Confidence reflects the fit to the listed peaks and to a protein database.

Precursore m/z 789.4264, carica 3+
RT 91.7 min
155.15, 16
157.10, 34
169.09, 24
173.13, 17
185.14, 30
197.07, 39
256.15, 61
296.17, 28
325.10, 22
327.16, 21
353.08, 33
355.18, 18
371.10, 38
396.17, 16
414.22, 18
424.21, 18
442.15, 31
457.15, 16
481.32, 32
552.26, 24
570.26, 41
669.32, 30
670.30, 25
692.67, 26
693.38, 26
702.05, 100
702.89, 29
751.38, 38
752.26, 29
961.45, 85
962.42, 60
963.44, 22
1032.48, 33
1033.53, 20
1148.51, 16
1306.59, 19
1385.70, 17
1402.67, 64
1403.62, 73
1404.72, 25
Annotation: 961.45 is y9; 481.32 is y9 2+; 1032.48 is y10 +A; 1402.67 is y14; 702.05 is y14 2+; 1148.51 is y24 2+; 185.14 is b2 +AI; 256.15 is b3 +A; 355.18 is b4 +V; 442.15 is b5 +S; 570.26 is b7 +AG; 669.32 is b8 +V; 1385.70 is y14-NH3; 424.21 is b5-H2O; 552.26 is b7-H2O; 157.10 is a2; 327.16 is a4; 414.22 is a5; 751.38 is y7 or y15 2+; 962.42 is y9 13C; 1033.53 is y10 13C
Interpretation: AIAVSAGVPVVPGTDAPISCLTEAK, probable, 90%
Formula: C104H176N26O34S | Error: +0.5 ppm | Bonds covered: 10 of 24 | Protein: Pyruvate carboxylase (pc.L, A0A974D4L2) | Observed mass: 2365.257 Da | Order not fixed by the main ion series: A6-G7, P9-V11, P12-D15, P17-K25

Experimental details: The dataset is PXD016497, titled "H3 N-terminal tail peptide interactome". This sample is of Xenopus laevis origin. Sample conditions: material: egg extract; extract: biotinylated H3.3 N-terminal tail peptide pull-down, streptavidin beads. Peptides were generated by digestion with trypsin. Fragmentation was carried out by HCD, with Orbitrap Fusion as the instrument. Fragment m/z values are accurate only to about 0.5.